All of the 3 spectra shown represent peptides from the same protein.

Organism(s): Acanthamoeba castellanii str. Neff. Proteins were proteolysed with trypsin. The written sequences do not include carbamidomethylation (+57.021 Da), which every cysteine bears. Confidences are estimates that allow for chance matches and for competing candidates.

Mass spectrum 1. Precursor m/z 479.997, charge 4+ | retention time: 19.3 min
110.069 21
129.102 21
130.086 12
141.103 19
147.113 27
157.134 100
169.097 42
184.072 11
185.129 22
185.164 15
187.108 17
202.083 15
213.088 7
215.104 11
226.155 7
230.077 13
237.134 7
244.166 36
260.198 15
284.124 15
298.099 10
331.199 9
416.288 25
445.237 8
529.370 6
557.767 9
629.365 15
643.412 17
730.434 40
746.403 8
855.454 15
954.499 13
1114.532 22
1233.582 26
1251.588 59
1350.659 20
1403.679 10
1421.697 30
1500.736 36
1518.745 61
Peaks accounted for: imm. H 110.069, y1-H2O 129.102, y1-NH3 130.086, int(PA-CO) 141.103, y1 147.113, a2 157.134, int(PA) 169.097, int(NS-H2O) 184.072, b2 185.129, int(VD-CO) 187.108, int(NS) 202.083, int(DP) 213.088, int(VD) 215.104, y2-H2O 226.155, int(VH) 237.134, y2 244.166, int(DPA) 284.124, int(HC) 298.099, y3 331.199, y4 445.237, y10++ 557.767, y6 629.365, y9 954.499, y10 1114.532, y11-H2O 1233.582, y11 1251.588, y12 1350.659, y13-H2O 1403.679, y13 1421.697, y14-H2O 1500.736, y14 1518.745
Proposed peptide: ALVDPAVHCSHTAINSPK 99%

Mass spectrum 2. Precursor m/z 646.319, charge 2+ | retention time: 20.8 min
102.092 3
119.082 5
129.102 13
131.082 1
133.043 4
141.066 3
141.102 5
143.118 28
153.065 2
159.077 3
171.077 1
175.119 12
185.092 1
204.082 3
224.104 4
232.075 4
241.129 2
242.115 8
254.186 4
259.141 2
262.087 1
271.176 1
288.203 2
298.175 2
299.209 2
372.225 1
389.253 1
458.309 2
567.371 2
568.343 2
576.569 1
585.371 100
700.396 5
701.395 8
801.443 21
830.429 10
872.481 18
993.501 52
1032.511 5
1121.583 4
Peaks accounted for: a2 131.082, imm. C(cam) 133.043, b2-H2O 141.066, b2 159.077, y1 175.119, int(CA-CO) 204.082, int(CA) 232.075, b3-H2O 242.115, int(TC) 262.087, y2-NH3 271.176, y2 288.203, int(PVT) 298.175, y3-NH3 372.225, y3 389.253, y5-NH3 568.343, y5 585.371, y6 700.396, y7 801.443, y8 872.481, y9 1032.511
Proposed peptide: GTTCATDPVTLR 99%

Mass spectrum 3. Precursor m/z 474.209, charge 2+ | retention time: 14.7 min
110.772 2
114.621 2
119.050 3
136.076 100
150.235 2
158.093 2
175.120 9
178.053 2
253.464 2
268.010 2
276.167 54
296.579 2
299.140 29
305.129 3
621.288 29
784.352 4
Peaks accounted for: imm. Y 136.076, y1-NH3 158.093, y1 175.120, y2 276.167, a2 299.140, y5 621.288, y6 784.352
Proposed peptide: YYTEDTR 98%

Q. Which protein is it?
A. Zinc finger protein (ACA1_066080, L8GXW3).

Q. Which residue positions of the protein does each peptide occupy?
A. GTTCATDPVTLR (19-30), YYTEDTR (58-64), ALVDPAVHCSHTAINSPK (248-265).

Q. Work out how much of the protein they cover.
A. Coverage: 37 of 485 residues, 8%.